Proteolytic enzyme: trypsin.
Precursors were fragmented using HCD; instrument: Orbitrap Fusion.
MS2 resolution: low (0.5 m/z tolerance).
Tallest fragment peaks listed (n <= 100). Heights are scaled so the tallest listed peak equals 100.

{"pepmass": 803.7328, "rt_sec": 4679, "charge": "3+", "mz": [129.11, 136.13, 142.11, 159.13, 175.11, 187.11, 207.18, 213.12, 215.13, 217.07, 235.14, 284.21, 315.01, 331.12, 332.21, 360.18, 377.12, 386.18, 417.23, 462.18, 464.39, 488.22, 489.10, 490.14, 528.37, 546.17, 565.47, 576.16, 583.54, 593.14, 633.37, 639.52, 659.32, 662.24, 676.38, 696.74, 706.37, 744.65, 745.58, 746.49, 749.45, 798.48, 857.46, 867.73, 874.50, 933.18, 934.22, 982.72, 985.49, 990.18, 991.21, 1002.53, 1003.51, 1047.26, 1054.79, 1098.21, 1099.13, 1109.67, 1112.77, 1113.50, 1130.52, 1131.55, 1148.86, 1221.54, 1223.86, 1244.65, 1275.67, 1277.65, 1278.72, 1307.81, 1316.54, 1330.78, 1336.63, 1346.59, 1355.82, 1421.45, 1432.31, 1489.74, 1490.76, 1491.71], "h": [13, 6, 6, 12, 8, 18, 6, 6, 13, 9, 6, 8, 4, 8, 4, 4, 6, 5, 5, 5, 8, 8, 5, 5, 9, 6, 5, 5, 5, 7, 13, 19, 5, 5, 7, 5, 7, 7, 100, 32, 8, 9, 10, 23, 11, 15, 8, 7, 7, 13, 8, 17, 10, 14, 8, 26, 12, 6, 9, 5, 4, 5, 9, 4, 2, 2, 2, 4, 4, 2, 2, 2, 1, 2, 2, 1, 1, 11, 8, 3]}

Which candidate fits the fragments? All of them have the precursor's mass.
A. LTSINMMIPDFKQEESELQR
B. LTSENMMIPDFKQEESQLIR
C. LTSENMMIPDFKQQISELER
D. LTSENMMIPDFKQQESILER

C, that is, LTSENMMIPDFKQQISELER. In terms of matched b and y ions, the counts are 7 for A, 18 for B, 22 for C and 20 for D.

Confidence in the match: very strong, 99%
Ions assigned: 175.11 is y1+ | 187.11 is a2+ | 215.13 is b2+ | 284.21 is b3-H2O+ | 417.23 is y3+ | 528.37 is y4-H2O+ or b5-NH3+ | 546.17 is y4+ | 633.37 is y5+ | 639.52 is y10++ | 659.32 is b6-NH3+ | 676.38 is b6+ | 745.58 is y12++ | 857.46 is y7-NH3+ | 867.73 is y14++ | 874.50 is y7+ | 933.18 is y15++ | 985.49 is y8-NH3+ | 990.18 is y16++ | 1002.53 is y8+ | 1003.51 is y8+ 13C | 1054.79 is y17++ | 1098.21 is y18++ | 1130.52 is y9+ | 1148.86 is y19++ | 1277.65 is y10+ | 1489.74 is y12+ | 1490.76 is y12+ 13C